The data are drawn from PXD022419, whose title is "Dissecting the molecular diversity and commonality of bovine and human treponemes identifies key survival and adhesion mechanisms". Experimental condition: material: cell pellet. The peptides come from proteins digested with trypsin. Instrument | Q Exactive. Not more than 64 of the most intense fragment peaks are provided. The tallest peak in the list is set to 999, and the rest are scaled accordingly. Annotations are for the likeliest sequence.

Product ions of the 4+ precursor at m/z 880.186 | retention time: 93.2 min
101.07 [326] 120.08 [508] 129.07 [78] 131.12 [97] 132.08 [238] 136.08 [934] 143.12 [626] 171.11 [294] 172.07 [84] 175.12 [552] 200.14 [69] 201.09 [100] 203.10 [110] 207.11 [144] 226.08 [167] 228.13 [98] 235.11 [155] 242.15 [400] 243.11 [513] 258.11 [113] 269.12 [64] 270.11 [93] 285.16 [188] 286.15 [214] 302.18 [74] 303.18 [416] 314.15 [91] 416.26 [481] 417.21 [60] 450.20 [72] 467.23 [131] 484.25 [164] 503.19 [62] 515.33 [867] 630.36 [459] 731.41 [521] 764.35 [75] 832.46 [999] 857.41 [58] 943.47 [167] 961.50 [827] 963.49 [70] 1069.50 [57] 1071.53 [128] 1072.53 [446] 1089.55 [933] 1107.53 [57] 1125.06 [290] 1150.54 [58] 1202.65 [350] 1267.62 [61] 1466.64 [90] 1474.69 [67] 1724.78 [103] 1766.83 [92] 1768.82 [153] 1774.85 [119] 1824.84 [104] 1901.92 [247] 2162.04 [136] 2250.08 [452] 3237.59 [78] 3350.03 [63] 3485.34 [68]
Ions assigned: imm. Q 101.07, imm. F 120.08, imm. Y 136.08, a2 143.12, b2 171.11, internal NG 172.07, y1 175.12, internal LN-28 200.14, internal TT 203.10, internal SF-28 207.11, internal LN 228.13, internal SF 235.11, internal IQ 242.15, internal NQ 243.11, internal QE 258.11, b3 285.16, y2-17 286.15, y2 303.18, internal NQA 314.15, y3 416.26, b5-17 467.23, b5 484.25, y4 515.33, y5 630.36, y6 731.41, y7 832.46, b9 857.41, y8-18 943.47, y8 961.50, y9-17 1072.53, y9 1089.55, y19^2+ 1125.06, y10 1202.65, y16 1901.92
Likeliest peptide: GLNQASTNAQNGISFIQVAESYLQETTDVIQR with a sodium ion in place of a proton (+21.982 Da); the site is not settled (confidence 0.90)
Protein match: Flagellar filament 33 kDa core protein (P21989) | Position in protein: 58-89 | Precursor neutral mass: 3516.715 Da